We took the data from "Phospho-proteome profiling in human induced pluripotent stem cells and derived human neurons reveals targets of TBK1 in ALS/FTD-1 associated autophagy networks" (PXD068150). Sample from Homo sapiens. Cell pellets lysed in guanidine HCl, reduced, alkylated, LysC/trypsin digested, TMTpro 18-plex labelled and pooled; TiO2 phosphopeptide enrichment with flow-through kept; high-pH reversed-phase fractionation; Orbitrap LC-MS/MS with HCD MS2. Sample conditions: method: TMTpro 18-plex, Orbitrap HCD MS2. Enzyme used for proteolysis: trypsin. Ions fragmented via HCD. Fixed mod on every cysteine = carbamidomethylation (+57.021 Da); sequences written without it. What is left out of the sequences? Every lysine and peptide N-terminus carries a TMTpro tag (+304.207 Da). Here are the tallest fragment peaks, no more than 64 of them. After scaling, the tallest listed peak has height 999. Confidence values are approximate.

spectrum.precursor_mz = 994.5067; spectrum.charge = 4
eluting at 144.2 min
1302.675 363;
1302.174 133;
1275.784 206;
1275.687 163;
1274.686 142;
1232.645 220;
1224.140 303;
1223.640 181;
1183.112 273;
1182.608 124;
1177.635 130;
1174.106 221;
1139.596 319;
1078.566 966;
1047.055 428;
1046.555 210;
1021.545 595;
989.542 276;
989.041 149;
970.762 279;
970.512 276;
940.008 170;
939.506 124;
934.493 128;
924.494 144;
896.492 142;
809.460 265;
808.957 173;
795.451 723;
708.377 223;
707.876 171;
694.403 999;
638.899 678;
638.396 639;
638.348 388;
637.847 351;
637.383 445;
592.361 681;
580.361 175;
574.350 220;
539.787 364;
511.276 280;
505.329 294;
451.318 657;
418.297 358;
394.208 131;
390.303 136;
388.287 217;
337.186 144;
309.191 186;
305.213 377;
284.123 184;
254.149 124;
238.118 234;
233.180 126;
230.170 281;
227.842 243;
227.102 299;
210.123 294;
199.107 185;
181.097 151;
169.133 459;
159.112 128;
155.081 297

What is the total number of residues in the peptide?
31 residues long.

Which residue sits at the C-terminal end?
The residue is lysine (K).

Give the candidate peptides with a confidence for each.
- LSSPPGKPEDSSSVDGQSVGT[Phospho]PVGPETGGEK | 0.95
- LSSPPGKPEDSSSVDGQS[Phospho]VGTPVGPETGGEK | 0.05

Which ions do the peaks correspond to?
155.08: PG internal, 199.11: PE-CO internal, 227.10: PE internal, 254.15: PVG internal, 284.12: GPE internal, 305.21: cleaved tag, 390.30: a_1, 418.30: b_1, 451.32: y_1, 505.33: b_2, 511.28: y_7++, 539.79: y_8++, 574.35: b_3-H2O, 580.36: y_2, 592.36: b_3, 637.38: y_3, 637.85: y_10++, 638.35: y_10++ iso1, 638.40: b_7++, 638.90: b_7++ iso1, 694.40: y_4, 707.88: y_12-H3PO4++, 708.38: y_12-H3PO4++ iso1, 795.45: y_5, 808.96: b_10++, 809.46: b_10++ iso1, 924.49: y_6, 939.51: b_13++, 940.01: b_13++ iso1, 989.04: b_14++, 989.54: b_14++ iso1, 1021.55: y_7, 1046.56: b_15++, 1047.06: b_15++ iso1, 1078.57: y_8, 1174.11: b_18-NH3++, 1177.64: y_9, 1182.61: b_18++, 1183.11: b_18++ iso1, 1223.64: b_19-NH3++, 1224.14: b_19-NH3++ iso1, 1274.69: y_10, 1275.69: y_10 iso1, 1275.78: b_7, 1302.17: b_21-H3PO4++, 1302.68: b_21-H3PO4++ iso1

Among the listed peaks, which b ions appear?
b1, b2, b3, b7, b10, b13, b14, b15 and b18.

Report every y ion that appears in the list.
y1, y2, y3, y4, y5, y6, y7, y8, y9 and y10.

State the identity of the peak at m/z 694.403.
The signal at m/z 694.403 is annotated y_4: the last 4 residues (GGEK), charge 1+.

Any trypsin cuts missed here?
None.